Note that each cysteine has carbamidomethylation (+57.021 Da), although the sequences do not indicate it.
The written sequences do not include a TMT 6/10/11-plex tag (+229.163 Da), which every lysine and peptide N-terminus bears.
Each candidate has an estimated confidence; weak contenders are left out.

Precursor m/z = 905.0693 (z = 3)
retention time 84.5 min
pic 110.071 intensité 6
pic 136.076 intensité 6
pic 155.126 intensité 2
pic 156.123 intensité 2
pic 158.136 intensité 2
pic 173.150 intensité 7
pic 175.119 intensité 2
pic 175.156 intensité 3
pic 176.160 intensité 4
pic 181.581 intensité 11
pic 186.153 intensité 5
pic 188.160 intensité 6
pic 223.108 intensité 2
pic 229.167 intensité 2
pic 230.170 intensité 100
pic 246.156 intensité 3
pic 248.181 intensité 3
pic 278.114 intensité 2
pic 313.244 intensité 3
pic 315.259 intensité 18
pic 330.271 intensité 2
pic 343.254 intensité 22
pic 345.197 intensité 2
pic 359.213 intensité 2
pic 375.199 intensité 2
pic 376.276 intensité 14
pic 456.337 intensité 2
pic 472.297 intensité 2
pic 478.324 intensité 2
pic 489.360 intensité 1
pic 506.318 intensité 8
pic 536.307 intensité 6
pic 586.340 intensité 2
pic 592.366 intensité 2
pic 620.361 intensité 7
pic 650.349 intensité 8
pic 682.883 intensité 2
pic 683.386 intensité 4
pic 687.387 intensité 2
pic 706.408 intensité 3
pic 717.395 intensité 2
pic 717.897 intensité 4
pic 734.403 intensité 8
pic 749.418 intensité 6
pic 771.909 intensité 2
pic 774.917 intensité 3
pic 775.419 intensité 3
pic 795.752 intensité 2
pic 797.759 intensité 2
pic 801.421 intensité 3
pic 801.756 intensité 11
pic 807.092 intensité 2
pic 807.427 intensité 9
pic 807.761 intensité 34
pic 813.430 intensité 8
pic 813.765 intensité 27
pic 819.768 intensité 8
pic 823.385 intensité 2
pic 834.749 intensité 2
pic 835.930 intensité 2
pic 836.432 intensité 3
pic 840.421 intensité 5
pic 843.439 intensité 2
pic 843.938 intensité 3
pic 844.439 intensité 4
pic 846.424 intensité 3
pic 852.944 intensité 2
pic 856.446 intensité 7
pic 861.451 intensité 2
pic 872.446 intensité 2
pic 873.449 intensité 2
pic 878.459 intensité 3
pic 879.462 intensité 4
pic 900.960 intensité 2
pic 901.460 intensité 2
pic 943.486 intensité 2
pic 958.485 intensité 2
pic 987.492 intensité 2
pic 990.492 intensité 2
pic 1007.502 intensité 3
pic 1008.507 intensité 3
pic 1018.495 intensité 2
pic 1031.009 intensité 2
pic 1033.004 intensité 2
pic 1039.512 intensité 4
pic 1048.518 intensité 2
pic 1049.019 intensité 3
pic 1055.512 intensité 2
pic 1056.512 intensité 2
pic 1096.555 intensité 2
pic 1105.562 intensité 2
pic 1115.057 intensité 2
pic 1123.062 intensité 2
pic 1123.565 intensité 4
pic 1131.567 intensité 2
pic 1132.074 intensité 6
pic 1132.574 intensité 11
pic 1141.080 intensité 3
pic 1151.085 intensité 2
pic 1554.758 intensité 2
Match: IYNNS(ph)S(ph)NS(ph)KEEVNCK
Probability: 0.98
Calculated monoisotopic mass: 2712.1877 Da
Precursor mass error: -0.6 ppm
Intensity explained: 43%
Protein: Small subunit rRNA processing factor, putative (PF3D7_1207100, Q8I5X4)
Protein positions: 49-63
Neutral mass: 2712.186 Da
Fragment ions: Imm-Y at 136.076 | intact tag at 230.170 | a1 at 315.259 | b1 at 343.254 | y1 at 376.276 | a2 at 478.324 | b2 at 506.318 | y2 at 536.307 | a3 at 592.366 | b3 at 620.361 | y3 at 650.349 | y7++ at 682.883 | a4 at 706.408 | y8-H3PO4++ at 717.395 | y8-H3PO4++ isotope at 717.897 | b4 at 734.403 | y4 at 749.418 | y5 at 878.459 | y5 isotope at 879.462 | y6 at 1007.502 | y6 isotope at 1008.507

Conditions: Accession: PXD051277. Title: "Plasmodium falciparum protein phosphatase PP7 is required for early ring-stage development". Source organism: Plasmodium falciparum 3D7. Experimental condition: strain: 3D7 DiCre PP7-HA:loxP; material: schizonts (saponin-lysed parasite pellet); medium: RPMI 1640 with Albumax II in human erythrocytes; extract: SMOAC phosphopeptide enrichment, basic reversed-phase fractionation; tmt channels: vehicle (DMSO) vs rapamycin-induced PP7 disruption, 5 each; fraction: fraction 4. Peptides were generated by digestion with trypsin. Instrument and fragmentation method: Orbitrap Eclipse, HCD.